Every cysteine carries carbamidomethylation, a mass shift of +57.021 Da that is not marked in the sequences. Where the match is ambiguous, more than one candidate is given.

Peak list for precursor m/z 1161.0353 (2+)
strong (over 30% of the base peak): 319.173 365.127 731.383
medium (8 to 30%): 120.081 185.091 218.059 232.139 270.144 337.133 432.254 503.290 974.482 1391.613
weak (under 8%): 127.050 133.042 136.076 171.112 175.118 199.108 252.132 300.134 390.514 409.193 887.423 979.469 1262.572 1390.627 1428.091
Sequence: CGFPSPTAIQCQGWPMALSGR (prob. 0.99)
Modifications: only the fixed ones
Elemental formula: C100H153N29O29S3
Bonds covered: 11 of 20
From protein: ATP-dependent RNA helicase DBP2 (DASC09_062590, A0AAV5QVD8)
Observed mass: 2320.056 Da
Stretches of unproven order: C1-G2, P4-I9, C11-Q12, G13-W14, P15-M16
Peak identities: Imm-F at 120.081, a1 at 133.042, int. PT-CO at 171.112, y1 at 175.118, int. PS at 185.091, int. PT at 199.108, b2 at 218.059, y2 at 232.139, int. PTA-H2O at 252.132, int. PTA at 270.144, int. PMA at 300.134, y3 at 319.173, a3 at 337.133, b3 at 365.127, y4 at 432.254, y5 at 503.290, y7 at 731.383, y9 at 974.482, y11 at 1262.572, y12 at 1390.627

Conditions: Organism: Saccharomycopsis capsularis. Recorded for this sample: strain: NRRL Y-17639; genotype: tRNA-Leu(CAG) deletion; material: cells; treatment: sporulation condition; medium: YM agar; time: 24 days at 25 °C. The protease here was trypsin. The mass spectrometer was Q Exactive. Note that fragments of known charge are reported as if singly charged.